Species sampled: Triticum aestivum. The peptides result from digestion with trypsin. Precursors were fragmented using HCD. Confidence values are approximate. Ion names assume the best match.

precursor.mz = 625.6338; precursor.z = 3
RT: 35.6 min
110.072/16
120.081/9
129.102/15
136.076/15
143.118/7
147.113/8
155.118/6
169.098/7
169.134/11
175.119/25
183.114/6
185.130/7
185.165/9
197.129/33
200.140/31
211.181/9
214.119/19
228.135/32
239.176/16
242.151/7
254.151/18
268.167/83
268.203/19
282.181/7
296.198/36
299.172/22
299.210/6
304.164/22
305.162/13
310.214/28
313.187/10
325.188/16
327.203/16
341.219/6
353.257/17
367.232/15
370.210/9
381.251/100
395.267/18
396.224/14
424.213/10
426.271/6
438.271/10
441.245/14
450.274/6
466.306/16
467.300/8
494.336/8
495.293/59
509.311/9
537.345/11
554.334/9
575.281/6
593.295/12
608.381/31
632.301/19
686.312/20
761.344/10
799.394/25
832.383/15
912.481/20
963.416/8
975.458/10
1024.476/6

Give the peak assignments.
* 175.119 = y(1)+
* 304.164 = y(2)+
* 575.281 = y(5)+
* 632.301 = y(6)+
* 686.312 = b(6)+
* 761.344 = y(7)+
* 799.394 = b(7)+
* 832.383 = y(8)+
* 912.481 = b(8)+
* 963.416 = y(9)+

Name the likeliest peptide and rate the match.
AREEAEILMAEGGVDER
Conf.: high

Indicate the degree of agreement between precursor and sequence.
The mass error is -2.4 ppm, as the calculated m/z is 625.6353.

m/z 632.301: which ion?
Peak m/z 632.301 -> y(6)+: the last 6 residues (GGVDER), charge 1+.